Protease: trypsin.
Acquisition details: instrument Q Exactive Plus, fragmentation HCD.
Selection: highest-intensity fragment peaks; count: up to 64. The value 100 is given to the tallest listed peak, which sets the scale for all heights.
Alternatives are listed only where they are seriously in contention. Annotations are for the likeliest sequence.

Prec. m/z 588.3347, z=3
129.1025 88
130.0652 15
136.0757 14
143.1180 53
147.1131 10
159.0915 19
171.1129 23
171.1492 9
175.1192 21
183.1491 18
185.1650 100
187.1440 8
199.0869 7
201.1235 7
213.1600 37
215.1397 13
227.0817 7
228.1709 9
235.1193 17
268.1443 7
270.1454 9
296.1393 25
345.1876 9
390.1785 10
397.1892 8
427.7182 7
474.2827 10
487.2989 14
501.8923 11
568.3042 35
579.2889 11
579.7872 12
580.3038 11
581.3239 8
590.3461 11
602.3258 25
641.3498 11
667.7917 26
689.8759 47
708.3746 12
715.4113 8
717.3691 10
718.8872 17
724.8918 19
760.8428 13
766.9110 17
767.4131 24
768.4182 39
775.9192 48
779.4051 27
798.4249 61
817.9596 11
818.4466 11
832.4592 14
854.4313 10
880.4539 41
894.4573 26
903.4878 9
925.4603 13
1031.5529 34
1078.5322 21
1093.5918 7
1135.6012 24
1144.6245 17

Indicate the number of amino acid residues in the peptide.
Number of residues: 17.

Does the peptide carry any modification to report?
No, none.

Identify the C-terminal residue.
Arginine (R)

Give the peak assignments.
y1 +R 175.1192; y4 +AQL 487.2989; y5 +D 602.3258; y6 +I 715.4113; y8 +ST 903.4878; y10 +GA 1031.5529; y11 +L 1144.6245; y12(2+) +H 641.3498; y13(2+) +P 689.8759; y15(2+) +AT 775.9192; y16(2+) +I 832.4592; b2 +VI 213.1600; y15-H2O(2+) 766.9110; a2 185.1650; ATP internal 270.1454; y15-H2O(2+) M+1 767.4131

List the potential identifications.
VIATPHLGASTIDAQLR
How sure: 0.99